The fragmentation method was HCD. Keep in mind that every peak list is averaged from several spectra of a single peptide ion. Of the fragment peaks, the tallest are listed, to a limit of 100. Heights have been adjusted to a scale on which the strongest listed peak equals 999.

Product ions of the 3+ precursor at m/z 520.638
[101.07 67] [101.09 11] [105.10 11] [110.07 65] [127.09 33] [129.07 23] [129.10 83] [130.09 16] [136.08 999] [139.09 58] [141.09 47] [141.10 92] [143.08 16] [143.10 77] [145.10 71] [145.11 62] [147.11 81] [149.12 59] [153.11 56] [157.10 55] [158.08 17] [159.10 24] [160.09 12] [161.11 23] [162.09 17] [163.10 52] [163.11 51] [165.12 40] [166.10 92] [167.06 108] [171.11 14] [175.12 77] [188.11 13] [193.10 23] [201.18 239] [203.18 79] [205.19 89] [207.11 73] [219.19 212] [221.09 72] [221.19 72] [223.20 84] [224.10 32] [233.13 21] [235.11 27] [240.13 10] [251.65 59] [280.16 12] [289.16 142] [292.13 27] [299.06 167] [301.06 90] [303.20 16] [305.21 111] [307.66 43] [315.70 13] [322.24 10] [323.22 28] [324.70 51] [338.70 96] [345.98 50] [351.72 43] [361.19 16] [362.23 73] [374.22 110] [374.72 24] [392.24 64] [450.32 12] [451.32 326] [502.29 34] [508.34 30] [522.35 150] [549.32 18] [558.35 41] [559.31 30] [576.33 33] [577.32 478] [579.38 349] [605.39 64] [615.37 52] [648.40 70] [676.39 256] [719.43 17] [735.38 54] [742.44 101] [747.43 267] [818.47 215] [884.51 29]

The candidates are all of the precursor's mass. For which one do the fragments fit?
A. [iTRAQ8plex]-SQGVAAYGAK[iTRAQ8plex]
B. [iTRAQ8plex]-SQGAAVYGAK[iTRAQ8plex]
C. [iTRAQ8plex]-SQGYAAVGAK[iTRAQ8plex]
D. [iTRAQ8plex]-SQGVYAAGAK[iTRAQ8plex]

(A)
Matched b and y ion counts: 10 for A, 7 for B, 5 for C and 7 for D.

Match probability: 99%
Ions assigned: 136.08 immonium Y, 577.32 b3, 579.38 y3, 451.32 y1, 747.43 b5, 676.39 b4, 818.47 b6, 522.35 y2, 305.21 tag ion, 742.44 y4, 129.10 int GV-28, 207.11 int AY-28, 221.09 int YG, 648.40 a4, 101.07 immonium Q, 392.24 b1, 157.10 int GV, 502.29 b2-18, 576.33 y9-17^2+, 559.31 b3-18, 884.51 y6, 292.13 int AYG, 235.11 int AY, 193.10 int YG-28, 129.07 int GA, 549.32 a3, 719.43 a5, 143.08 int AA, 171.11 int VA